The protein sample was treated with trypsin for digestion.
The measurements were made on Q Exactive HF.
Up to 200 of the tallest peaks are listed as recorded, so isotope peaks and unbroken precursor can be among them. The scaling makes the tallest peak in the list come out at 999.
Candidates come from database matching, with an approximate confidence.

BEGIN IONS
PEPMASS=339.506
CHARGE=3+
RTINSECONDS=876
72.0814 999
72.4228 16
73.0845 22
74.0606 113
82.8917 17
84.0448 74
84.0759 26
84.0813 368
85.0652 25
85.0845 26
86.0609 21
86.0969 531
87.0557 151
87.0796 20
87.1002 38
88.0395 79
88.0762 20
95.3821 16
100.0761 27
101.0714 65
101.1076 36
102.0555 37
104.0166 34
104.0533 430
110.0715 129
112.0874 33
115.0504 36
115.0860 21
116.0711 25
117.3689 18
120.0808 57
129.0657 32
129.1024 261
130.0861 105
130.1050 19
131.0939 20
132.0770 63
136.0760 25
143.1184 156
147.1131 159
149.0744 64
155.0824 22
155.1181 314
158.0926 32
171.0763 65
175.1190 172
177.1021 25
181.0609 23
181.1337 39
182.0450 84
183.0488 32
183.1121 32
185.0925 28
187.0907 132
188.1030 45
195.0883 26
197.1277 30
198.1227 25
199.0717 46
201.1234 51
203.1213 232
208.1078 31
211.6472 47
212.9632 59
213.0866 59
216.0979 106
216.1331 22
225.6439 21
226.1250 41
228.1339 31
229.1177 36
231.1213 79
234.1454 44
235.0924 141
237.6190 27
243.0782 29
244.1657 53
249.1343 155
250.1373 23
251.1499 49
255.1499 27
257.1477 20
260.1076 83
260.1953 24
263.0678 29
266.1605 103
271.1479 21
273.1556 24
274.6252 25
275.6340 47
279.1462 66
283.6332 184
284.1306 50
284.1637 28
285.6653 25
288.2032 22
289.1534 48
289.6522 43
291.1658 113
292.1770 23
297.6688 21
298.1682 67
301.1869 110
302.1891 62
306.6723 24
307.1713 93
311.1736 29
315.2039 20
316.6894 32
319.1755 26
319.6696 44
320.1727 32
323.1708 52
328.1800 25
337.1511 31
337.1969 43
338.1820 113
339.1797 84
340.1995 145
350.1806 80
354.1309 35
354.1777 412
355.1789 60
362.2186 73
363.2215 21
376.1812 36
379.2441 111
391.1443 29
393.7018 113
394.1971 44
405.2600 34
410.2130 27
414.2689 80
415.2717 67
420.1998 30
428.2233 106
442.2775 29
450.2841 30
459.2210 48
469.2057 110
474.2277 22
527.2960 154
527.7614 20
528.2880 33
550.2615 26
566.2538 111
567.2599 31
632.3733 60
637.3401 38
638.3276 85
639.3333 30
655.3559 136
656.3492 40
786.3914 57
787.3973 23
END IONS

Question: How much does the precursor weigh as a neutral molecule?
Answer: 1015.496 Da [(m/z − 1.00728) × 3].

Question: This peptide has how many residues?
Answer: The peptide has 9 residues.

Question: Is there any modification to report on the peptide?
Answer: None.

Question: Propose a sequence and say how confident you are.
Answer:
* VMMQVHGSK - 99%

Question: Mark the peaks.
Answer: 72.08 is immonium V, 104.05 is immonium M, 84.08 is immonium K-NH3, 129.10 is y1-H2O, 203.12 is a2, 147.11 is y1, 527.30 is y5, 655.36 is y6, 110.07 is immonium H, 393.70 is y7 2+, 74.06 is y1 2+, 291.17 is y3, 428.22 is y4, 130.09 is y1-NH3, 638.33 is y6-NH3, 84.04 is immonium Q-NH3, 101.07 is immonium Q, 786.39 is y7, 459.22 is y8 2+, 319.67 is y6-NH3 2+, 234.15 is y2, 637.34 is y6-H2O, 101.11 is immonium K, 320.17 is y6-NH3 2+ 13C, 639.33 is y6-NH3 13C, 391.14 is internal-MMQ, 255.15 is y5-H2O 2+, 410.21 is y4-H2O, 319.18 is y6-H2O 2+, 85.08 is immonium K-NH3 13C, 328.18 is y6 2+, 273.16 is y3-H2O, 787.40 is y7 13C, 216.13 is y2-H2O, 73.08 is immonium V 13C, 130.11 is y1-H2O 13C

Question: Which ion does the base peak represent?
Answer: Peak at m/z 72.0814, assigned immonium V: the immonium ion of valine.